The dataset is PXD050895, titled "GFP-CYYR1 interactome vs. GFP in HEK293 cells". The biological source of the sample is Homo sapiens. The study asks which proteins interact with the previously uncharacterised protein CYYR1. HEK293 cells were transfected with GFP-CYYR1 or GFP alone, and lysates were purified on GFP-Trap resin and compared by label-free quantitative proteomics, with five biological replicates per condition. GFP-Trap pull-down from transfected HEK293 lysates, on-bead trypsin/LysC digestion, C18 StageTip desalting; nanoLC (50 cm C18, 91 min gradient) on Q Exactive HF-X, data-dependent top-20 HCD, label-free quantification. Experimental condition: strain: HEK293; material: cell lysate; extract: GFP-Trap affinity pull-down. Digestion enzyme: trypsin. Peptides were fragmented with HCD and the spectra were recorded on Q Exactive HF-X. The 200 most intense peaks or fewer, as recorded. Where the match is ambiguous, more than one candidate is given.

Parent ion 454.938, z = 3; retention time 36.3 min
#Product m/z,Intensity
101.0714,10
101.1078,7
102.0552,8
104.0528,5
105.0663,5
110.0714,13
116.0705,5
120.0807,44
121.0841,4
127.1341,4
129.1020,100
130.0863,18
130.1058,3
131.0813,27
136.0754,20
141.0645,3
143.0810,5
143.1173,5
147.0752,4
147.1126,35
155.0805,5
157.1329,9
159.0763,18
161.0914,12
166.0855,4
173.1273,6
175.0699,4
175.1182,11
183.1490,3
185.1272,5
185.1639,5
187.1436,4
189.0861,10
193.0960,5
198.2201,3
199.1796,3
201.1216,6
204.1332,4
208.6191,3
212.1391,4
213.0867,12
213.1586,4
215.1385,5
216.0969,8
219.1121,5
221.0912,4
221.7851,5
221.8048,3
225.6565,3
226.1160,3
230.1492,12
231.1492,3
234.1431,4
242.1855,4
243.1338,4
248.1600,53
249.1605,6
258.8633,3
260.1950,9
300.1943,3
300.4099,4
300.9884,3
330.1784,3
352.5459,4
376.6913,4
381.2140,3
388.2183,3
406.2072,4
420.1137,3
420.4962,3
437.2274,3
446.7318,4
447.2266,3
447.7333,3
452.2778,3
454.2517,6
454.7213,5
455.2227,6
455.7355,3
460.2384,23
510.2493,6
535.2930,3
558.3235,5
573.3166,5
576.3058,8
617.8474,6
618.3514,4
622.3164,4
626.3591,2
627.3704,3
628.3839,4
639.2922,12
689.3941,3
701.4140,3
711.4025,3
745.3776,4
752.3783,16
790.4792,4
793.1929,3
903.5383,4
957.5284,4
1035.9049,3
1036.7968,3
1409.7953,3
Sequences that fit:
1) KFALTTKIPDTK [high, 99%]
Intensity explained: 42%; Backbone bonds with an ion: 6 of 11; Taxon: Homo sapiens; Neutral mass: 1361.792 Da; Order not shown by the fragments: F2-T6, P9-D10
Peak assignments: a1 at 101.1078, y2-NH3++ at 116.0705, imm F at 120.0807, imm F 13C at 121.0841, y1-H2O at 129.1020, y1-NH3 at 130.0863, y1-H2O 13C at 130.1058, y1 at 147.1126, y2-H2O at 230.1492, y2 at 248.1600, y2 13C at 249.1605, b3-NH3 at 330.1784, b8++ at 452.2778, y4 at 460.2384, b10++ at 558.3235, y5 at 573.3166, y11++ at 617.8474, y11++ 13C at 618.3514, y6 at 701.4140, b7 at 790.4792